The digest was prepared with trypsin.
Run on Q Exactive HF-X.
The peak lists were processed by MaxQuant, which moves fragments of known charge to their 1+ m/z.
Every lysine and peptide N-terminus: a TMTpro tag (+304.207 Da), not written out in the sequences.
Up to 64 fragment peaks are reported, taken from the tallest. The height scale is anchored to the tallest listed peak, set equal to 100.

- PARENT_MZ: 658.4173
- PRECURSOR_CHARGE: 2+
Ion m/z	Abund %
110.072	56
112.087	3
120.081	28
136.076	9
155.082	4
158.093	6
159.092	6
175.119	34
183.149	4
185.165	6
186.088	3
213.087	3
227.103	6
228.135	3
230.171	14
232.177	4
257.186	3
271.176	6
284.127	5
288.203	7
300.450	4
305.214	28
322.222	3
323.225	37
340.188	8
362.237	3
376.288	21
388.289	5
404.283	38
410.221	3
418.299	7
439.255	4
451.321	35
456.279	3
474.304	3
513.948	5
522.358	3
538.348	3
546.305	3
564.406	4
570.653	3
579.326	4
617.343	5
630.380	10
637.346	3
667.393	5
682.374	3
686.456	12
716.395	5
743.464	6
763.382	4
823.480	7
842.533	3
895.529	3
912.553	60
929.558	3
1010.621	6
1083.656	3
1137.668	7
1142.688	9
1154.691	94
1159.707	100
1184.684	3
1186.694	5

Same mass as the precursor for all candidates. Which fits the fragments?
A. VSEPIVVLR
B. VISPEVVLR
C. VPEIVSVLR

C, peptide VPEIVSVLR. Compare the matched b and y ions: 5 for A, 5 for B and 10 for C.

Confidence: 0.99
Fragment assignments: 112.087 imm. R-NH3, 158.093 y1-NH3, 175.119 y1, 271.176 y2-NH3, 288.203 y2, 305.214 cleaved tag, 340.188 internal PEI, 376.288 a1, 404.283 b1, 439.255 internal PEIV, 474.304 y4, 630.380 b3, 686.456 y6, 743.464 b4, 842.533 b5, 895.529 y8-NH3, 912.553 y8, 929.558 b6, 1010.621 b7-H2O